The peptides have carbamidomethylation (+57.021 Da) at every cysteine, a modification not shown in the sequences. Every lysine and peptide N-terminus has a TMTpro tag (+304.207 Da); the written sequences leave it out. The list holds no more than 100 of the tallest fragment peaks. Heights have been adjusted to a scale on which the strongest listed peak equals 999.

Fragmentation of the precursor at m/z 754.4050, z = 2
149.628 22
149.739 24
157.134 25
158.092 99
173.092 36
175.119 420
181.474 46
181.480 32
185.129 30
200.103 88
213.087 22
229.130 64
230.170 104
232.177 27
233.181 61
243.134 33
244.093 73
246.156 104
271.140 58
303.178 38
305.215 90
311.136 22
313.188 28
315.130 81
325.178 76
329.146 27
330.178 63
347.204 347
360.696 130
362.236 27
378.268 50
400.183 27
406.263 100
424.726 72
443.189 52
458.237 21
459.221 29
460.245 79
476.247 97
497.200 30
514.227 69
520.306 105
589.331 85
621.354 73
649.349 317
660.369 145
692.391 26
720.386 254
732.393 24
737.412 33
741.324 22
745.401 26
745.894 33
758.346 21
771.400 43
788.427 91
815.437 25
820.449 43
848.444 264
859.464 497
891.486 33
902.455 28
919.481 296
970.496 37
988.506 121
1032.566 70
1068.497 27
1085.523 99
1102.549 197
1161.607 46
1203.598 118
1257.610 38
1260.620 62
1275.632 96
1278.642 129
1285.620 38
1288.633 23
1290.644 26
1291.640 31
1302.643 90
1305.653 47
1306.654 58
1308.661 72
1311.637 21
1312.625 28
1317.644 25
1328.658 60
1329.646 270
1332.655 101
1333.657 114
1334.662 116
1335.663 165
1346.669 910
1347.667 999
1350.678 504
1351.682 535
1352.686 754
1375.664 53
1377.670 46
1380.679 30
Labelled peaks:
m/z 175.119: y(1) +R
m/z 246.156: y(2) +A
m/z 347.204: y(3) +T
m/z 476.247: y(4) +E
m/z 589.331: y(5) +I
m/z 660.369: y(6) +A
m/z 788.427: y(7) +Q
m/z 859.464: y(8) +A
m/z 988.506: y(9) +E
m/z 1102.549: y(10) +N
m/z 406.263: b(1) +T
m/z 520.306: b(2) +N
m/z 649.349: b(3) +E
m/z 720.386: b(4) +A
m/z 848.444: b(5) +Q
m/z 919.481: b(6) +A
m/z 1032.566: b(7) +I
m/z 1161.607: b(8) +E
m/z 158.092: y(1)-NH3
m/z 229.130: y(2)-NH3
m/z 330.178: y(3)-NH3
m/z 458.237: y(4)-H2O
m/z 459.221: y(4)-NH3
m/z 771.400: y(7)-NH3
m/z 970.496: y(9)-H2O
m/z 1085.523: y(10)-NH3
m/z 902.455: b(6)-NH3
m/z 378.268: a(1)
m/z 621.354: a(3)
m/z 692.391: a(4)
m/z 820.449: a(5)
m/z 891.486: a(6)
m/z 745.401: parent-H2O++
m/z 745.894: parent-NH3++
m/z 271.140: AQA internal
m/z 311.136: EAQ-H2O internal
m/z 313.188: QAI internal
m/z 315.130: NEA internal
m/z 329.146: EAQ internal
m/z 400.183: EAQA internal
m/z 443.189: NEAQ internal
m/z 305.215: cleaved tag
Match: TNEAQAIETAR
Estimated probability: 99%
Modifications: only the fixed ones
Elemental formula: C56[13C]7H107N17[15N]2O23
Precursor error: -0.5 ppm
Explained intensity: 41%
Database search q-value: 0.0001
Order not fixed by the main ion series: none

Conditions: Species listed for the study: Homo sapiens and Mus musculus. Conditions of this sample: run type: fraction series; material: hippocampus; tmt channels: wild type and Crbn knockout mice (4 each); fraction: 7. Cleaved with trypsin. Fragmentation was carried out by HCD, with Orbitrap Eclipse as the instrument.